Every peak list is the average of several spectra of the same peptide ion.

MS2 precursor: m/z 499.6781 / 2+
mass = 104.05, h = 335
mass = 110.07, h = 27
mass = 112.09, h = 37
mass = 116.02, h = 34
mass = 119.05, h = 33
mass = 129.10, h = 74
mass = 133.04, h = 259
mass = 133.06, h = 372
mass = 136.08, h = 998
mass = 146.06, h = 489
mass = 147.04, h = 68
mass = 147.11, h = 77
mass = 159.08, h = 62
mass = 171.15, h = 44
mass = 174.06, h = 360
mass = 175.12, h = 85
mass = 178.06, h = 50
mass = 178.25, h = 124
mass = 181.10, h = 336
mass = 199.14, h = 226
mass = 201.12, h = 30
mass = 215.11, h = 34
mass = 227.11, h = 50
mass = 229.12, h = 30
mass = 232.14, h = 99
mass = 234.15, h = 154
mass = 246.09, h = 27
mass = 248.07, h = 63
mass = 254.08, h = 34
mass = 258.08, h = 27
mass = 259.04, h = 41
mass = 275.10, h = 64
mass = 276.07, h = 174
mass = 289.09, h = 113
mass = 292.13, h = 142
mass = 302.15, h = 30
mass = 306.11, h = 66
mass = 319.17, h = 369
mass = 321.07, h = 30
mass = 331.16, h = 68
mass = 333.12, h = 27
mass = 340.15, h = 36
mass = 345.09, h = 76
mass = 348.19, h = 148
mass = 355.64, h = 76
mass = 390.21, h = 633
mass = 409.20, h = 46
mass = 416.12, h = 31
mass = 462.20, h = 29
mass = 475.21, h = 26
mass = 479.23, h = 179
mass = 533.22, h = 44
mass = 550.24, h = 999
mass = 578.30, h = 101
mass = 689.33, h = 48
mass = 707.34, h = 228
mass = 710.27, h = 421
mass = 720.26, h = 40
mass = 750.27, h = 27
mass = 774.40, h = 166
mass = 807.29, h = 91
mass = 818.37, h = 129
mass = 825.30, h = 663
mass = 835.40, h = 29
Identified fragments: 104.05 [immonium M], 112.09 [immonium R-NH3], 133.04 [immonium C(cam)], 146.06 [a1], 159.08 [AS internal], 174.06 [b1], 215.11 [y2-NH3], 232.14 [y2], 248.07 [DC(+57.02)-CO internal], 276.07 [DC(+57.02) internal], 289.09 [b2], 302.15 [y3-NH3], 319.17 [y3], 321.07 [C(+57.02)C(+57.02) internal], 355.64 [y6^2+], 390.21 [y4], 475.21 [C(+57.02)ASR internal], 533.22 [y5-NH3], 550.24 [y5], 710.27 [y6], 807.29 [y7-H2O], 825.30 [y7]
Proposed sequence: (+42.01)-MDC(+57.02)C(+57.02)ASRG [confident]
Modified residues: acetylation on the N-terminus, carbamidomethylation on C3 and carbamidomethylation on C4
Calculated mass: 997.3416 Da
Explained intensity: 54%
Protein's organism: Homo sapiens
Order not shown by the fragments: R7-G8

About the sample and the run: The sample analysed here came from Homo sapiens. Method used for fragmentation: HCD.